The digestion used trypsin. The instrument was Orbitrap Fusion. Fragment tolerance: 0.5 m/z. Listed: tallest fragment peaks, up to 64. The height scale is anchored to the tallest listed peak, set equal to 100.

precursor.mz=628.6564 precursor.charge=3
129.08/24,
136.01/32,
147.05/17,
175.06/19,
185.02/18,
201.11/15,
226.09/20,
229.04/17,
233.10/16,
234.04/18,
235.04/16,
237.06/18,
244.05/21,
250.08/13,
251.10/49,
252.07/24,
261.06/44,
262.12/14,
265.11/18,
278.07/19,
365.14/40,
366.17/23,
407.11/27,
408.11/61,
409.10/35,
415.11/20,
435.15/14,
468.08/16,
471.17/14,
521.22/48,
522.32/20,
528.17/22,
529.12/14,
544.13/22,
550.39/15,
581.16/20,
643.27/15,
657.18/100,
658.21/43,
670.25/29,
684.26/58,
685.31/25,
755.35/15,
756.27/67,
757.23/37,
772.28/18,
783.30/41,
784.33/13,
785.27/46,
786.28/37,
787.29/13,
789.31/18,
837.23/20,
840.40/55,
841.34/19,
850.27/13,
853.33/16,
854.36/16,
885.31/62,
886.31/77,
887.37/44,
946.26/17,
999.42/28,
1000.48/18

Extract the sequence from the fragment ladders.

Since the precursor at m/z 628.6564 has charge 3+, its neutral mass is 1882.947 Da.

From a start of water plus a proton (19.018), the y ions read from the C-terminal end:
y1 147.05: +128.03 = K/Q
y2 261.06: +114.01 = N
y3 408.11: +147.05 = F
y4 521.22: +113.11 = L/I
y5 684.26: +163.04 = Y
y6 785.27: +101.01 = T
y8 999.42: +214.15 = a gap, perhaps D + V, or L/I + T
Step from the final y ion to the whole peptide (MH+): 884.53 = a gap, not read here

For the b series, read from the N-terminus and start from a proton (1.007):
b2 251.10: +250.09 = a gap, perhaps H + L/I, or S + Y
b3 365.14: +114.04 = N
b4 528.17: +163.03 = Y
b5 657.18: +129.01 = E
b6 756.27: +99.09 = V
b7 885.31: +129.04 = E

Reading, N- to C-terminus: [gap 250.09]NYEVE[gap 214.15]TYLFN(K/Q) (unresolved stretches are given as masses). Leu and Ile weigh the same, so both are written L.

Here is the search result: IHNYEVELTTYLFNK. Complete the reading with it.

Gap 250.09 -> IH (250.143)
Gap 214.15 -> LT (214.132)
The whole peptide comes to 1882.947 Da, against 1882.947 measured.

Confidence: 0.99
Annotated peaks: imm Y (136.01), y1 (147.05), b2-H2O (233.10), y2-NH3 (244.05), b2 (251.10), y2 (261.06), b3 (365.14), y3 (408.11), y4 (521.22), y4 M+1 (522.32), b4 (528.17), b9++ (550.39), b5 (657.18), b5 M+1 (658.21), y5 (684.26), y5 M+1 (685.31), b6 (756.27), b6 M+1 (757.23), y6 (785.27), b7 (885.31), y7 or y14++ (886.31), y8 (999.42), y8 M+1 (1000.48)